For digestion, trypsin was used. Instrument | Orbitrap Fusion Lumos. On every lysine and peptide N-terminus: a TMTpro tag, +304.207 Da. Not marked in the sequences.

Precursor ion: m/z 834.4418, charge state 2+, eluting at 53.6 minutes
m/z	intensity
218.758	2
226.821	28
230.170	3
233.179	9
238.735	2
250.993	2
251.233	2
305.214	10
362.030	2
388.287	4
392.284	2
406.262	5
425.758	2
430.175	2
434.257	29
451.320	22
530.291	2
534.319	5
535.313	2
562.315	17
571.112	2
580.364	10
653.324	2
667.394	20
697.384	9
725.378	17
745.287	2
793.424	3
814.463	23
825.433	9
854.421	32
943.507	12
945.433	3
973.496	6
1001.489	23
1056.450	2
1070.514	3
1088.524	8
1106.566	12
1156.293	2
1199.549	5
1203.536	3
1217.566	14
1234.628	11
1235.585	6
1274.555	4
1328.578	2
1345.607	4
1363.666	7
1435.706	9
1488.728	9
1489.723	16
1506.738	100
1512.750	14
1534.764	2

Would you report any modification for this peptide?
Nope.

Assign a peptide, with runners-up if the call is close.
EQYEFSEK
Reliability: near certain, 99%
Runners-up: none found

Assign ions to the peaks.
451.320: y1
580.364: y2
667.394: y3
814.463: y4
943.507: y5
1106.566: y6
1234.628: y7
434.257: b1
562.315: b2
725.378: b3
854.421: b4
1001.489: b5
1088.524: b6
1217.566: b7
1070.514: b6-H2O
1199.549: b7-H2O
406.262: a1
534.319: a2
697.384: a3
973.496: a5
825.433: parent-H2O++
305.214: cleaved tag

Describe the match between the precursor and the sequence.
Theoretical m/z = 834.4423, thus error = -0.5 ppm.

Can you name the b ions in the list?
b1, b2, b3, b4, b5, b6 and b7.

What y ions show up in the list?
y1, y2, y3, y4, y5, y6 and y7.